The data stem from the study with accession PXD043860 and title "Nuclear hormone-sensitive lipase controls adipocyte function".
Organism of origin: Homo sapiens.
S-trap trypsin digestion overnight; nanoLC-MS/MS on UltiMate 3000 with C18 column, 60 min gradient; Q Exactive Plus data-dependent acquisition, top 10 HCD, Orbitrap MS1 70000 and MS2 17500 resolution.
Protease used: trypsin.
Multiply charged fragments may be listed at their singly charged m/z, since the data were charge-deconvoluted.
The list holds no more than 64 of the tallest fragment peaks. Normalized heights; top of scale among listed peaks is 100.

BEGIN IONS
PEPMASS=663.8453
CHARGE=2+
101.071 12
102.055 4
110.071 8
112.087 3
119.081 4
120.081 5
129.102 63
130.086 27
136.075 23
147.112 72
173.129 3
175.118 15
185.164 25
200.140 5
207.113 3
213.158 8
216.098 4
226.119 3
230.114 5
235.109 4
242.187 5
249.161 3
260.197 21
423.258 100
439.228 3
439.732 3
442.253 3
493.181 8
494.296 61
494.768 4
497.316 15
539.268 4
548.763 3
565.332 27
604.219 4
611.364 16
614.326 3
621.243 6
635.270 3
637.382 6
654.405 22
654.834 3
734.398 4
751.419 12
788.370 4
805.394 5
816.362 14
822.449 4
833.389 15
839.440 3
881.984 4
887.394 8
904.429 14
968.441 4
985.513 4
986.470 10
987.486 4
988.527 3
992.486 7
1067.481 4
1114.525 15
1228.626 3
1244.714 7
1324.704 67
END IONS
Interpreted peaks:
147.112: y1
260.197: y2
423.258: y3
494.296: y4
565.332: y5
986.470: y8
1114.525: y9
213.158: b2
497.316: b4
611.364: b5
833.389: b7
904.429: b8
1067.481: b9
129.102: y1-H2O
130.086: y1-NH3
242.187: y2-H2O
816.362: b7-NH3
887.394: b8-NH3
185.164: a2
805.394: a7
654.834: p-H2O 2+
207.113: internal AY-CO
235.109: internal AY
493.181: internal RNC(+47.98)A
101.071: immonium Q
112.087: immonium R-NH3
136.075: immonium Y
Best match: VLQRNC(+47.98)AAYLK - tentative, 45%; alternatively VIQRNC(+47.98)AAYLK - tentative, 45%
I/L variants: identical fragment masses.